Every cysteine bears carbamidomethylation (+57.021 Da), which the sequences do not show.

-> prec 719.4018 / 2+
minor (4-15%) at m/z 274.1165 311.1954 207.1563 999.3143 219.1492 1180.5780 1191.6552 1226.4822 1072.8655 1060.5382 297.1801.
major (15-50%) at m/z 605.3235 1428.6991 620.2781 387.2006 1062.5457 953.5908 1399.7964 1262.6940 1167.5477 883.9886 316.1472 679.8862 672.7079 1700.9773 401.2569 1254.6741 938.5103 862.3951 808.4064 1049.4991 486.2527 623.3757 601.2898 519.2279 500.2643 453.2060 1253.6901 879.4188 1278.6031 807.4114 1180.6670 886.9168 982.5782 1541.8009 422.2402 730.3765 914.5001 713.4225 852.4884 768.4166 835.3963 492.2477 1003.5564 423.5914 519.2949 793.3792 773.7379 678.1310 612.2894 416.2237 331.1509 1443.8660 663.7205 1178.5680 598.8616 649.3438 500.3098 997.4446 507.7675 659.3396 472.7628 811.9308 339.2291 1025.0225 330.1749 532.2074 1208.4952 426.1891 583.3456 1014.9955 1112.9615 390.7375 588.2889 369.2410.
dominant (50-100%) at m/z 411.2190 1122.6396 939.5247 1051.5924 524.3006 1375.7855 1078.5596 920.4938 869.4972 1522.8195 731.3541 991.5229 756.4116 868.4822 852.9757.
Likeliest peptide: IAMALSDLVIYTK 99%
Modifications: none | Elemental formula: C66H112N14O19S | Calculated monoisotopic mass: 1436.7949 Da | Mass error: -4.1 ppm | Matched intensity: 19% | Bonds covered: 7 of 12 | Neutral mass: 1436.789 Da | Order not fixed by the main ion series: I1-A2, S6-L8, Y11-K13
Peak labels:
- y3, 411.2190
- y4, 524.3006
- y5, 623.3757
- y8, 938.5103
- y9, 1051.5924
- y10, 1122.6396
- y11, 1253.6901
- b4, 387.2006
- b9, 914.5001
- y8-H2O, 920.4938

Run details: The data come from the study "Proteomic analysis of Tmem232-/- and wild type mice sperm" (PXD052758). Sample: Mus musculus. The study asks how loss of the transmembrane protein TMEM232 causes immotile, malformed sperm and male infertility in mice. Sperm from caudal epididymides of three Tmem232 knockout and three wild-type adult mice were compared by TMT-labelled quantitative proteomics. Sample details: material: sperm from caudal epididymis; time: 8 weeks old; multiplexed genotypes: Tmem232 knockout and wild type. Enzyme used for proteolysis: trypsin. Instrument of acquisition: timsTOF Pro. Charge deconvolution was applied to those fragments whose charge was readable.